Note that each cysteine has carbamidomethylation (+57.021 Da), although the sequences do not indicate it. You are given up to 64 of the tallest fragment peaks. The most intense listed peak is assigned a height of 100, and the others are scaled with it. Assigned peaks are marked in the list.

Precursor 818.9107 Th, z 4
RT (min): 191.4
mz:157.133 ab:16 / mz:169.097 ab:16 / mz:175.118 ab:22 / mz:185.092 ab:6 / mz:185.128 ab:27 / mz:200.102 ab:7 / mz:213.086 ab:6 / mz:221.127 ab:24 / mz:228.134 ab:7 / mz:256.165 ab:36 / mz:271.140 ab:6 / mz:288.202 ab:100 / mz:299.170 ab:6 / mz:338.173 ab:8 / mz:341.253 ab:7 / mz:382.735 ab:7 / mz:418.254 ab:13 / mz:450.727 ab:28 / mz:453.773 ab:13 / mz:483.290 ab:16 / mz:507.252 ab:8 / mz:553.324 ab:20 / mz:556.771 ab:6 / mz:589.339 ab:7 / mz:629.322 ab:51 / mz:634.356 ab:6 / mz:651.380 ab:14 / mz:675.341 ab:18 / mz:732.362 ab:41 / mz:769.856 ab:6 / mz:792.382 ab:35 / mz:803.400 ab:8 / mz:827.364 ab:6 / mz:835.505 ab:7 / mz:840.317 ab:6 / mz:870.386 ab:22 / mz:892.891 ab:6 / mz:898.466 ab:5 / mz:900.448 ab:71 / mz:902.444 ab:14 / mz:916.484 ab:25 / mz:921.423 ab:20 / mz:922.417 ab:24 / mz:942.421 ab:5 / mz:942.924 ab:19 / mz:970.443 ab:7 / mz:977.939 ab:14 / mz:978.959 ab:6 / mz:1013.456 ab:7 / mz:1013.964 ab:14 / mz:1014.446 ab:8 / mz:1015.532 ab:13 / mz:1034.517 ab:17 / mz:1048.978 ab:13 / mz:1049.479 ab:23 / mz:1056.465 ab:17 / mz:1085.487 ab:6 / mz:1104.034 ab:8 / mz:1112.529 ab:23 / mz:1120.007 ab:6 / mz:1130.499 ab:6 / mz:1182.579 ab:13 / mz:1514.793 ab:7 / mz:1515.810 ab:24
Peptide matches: unidentified
Observed mass: 3271.614 Da

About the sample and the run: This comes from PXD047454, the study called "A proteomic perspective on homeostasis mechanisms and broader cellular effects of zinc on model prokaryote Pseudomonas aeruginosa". Derived from Pseudomonas aeruginosa PAO1. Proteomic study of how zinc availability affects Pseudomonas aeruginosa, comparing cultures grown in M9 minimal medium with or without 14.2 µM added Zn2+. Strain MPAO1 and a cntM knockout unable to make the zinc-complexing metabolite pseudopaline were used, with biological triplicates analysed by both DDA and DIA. Sample details: material: cells; medium: M9 minimal medium; time: 16 h (mid-log phase). Digestion enzyme: trypsin. Instrument for these spectra: Q Exactive.